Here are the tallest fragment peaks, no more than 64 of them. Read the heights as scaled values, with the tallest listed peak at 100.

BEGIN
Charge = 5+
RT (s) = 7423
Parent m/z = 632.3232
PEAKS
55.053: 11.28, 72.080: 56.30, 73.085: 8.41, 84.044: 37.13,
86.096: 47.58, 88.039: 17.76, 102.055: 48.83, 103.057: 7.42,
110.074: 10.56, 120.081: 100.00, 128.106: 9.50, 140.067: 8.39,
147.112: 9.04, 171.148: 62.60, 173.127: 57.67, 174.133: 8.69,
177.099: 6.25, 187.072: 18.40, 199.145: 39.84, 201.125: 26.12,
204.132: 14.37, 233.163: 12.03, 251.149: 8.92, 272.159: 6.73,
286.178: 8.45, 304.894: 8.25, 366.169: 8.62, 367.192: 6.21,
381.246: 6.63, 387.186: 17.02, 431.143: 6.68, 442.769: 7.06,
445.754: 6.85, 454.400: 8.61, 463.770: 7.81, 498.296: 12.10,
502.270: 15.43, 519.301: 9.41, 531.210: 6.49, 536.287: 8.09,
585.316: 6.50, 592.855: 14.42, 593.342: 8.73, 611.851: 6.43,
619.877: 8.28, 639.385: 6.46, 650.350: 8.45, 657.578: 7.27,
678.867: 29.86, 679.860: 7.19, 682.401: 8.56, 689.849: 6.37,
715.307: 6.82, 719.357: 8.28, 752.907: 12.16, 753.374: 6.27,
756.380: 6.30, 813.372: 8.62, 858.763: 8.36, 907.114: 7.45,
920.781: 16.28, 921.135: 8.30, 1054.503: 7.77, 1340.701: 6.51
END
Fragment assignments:
- 147.11: y(1)
- 204.13: y(2)
- 682.40: y(6)
- 519.30: y(9)^2
- 592.86: y(10)^2
- 650.35: y(11)^2
- 678.87: y(12)^2
- 199.15: b(2)
- 286.18: b(3)
- 585.32: b(6)
- 381.25: b(4)-18
- 689.85: b(13)-18^2
- 171.15: a(2)
- 173.13: int SL-28
- 187.07: int AD
- 201.13: int SL
- 251.15: int LH
- 272.16: int SLA
- 387.19: int SLAD
- 72.08: imm(V)
- 84.04: imm(E-18)
- 86.10: imm(L/I)
- 88.04: imm(D)
- 102.06: imm(E)
- 110.07: imm(H)
- 120.08: imm(F)
- 73.09: imm(V) M+1
- 103.06: imm(E) M+1
Potential peptides:
1. VVSLADIFEHVEGEEFGDFIELHK[Carbamyl]AVGK [0.35]
2. another sequence or form [0.65]
Observed mass: 3156.580 Da

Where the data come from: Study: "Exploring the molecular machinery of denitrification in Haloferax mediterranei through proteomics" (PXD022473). The sample was obtained from Haloferax mediterranei ATCC 33500. Sample details: strain: R-4 (ATCC 33500); material: membrane fraction (detergent micelles); genotype: wild type; treatment: anaerobic with 50 mM nitrate (denitrifying); time: 6 days anaerobic incubation; medium: 20% salt water with 0.5% yeast extract; extract: Triton X-100 solubilised membrane proteins; method: reversed-phase peptide LC, positive ESI QTOF, Auto MS/MS. enzyme=trypsin. Spectra were acquired by CID fragmentation.